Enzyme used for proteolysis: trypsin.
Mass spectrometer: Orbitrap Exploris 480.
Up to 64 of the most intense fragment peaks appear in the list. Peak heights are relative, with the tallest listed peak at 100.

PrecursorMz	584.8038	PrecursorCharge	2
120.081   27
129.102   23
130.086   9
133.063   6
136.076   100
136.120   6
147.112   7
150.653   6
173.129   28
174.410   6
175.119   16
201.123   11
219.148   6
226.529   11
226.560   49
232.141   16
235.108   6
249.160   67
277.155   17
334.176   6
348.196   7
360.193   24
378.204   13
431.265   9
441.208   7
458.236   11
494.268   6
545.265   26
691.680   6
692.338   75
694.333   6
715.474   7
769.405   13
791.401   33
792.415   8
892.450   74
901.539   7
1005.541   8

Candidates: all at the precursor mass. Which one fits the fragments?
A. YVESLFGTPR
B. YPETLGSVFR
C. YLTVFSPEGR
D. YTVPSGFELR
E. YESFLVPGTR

Final answer: C, YLTVFSPEGR. Ion types: b and y; matched: 2 for A, 2 for B, 10 for C, 2 for D and 2 for E.

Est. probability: 0.99
Peak identities:
immonium Y 136.076
y6 692.338
y8 892.450
a2 249.160
y7 791.401
int. TV-CO 173.129
immonium F 120.081
y5 545.265
b3-H2O 360.193
b2 277.155
y2 232.141
y1 175.119
b3 378.204
y4 458.236
int. TV 201.123
y9 1005.541
y4-NH3 441.208
int. VFS 334.176
int. FS 235.108
y9-H2O++ 494.268